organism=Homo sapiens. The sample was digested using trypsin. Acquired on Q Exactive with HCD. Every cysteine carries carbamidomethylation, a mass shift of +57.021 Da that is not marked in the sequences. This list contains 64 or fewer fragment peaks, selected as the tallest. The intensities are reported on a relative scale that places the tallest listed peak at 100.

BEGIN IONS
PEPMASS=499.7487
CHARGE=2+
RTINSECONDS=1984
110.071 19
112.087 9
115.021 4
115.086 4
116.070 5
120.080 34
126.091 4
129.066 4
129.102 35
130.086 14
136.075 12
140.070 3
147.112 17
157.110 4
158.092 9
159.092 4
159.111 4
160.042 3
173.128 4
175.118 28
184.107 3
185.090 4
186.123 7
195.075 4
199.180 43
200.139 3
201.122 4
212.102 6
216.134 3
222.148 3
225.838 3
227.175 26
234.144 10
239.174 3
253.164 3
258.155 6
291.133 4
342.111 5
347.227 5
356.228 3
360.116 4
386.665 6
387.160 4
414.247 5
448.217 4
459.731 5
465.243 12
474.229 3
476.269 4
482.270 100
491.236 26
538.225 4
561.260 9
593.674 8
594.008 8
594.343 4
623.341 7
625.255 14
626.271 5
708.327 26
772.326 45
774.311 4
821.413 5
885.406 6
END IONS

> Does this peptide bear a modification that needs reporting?
Yes (oxidation on M7).

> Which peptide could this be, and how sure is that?
ILFSSEM(ox)R
Estimated confidence: secure, 99%

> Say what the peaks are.
- Imm-R-17, 112.087
- Imm-F, 120.080
- y1-17, 158.092
- y1, 175.118
- a2, 199.180
- b2, 227.175
- y2-64, 258.155
- b3-18, 356.228
- y6^2+, 386.665
- y4-64, 474.229
- precursor-17^2+, 491.236
- y4, 538.225
- y5-64, 561.260
- y5, 625.255
- y6-64, 708.327
- y6, 772.326
- y7-64, 821.413
- y7, 885.406

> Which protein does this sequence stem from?
Protein polybromo-1 (PBRM1, Q86U86), residues 1387 to 1394.

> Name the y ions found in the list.
y1, y4, y5, y6 and y7.

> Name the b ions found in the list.
b2.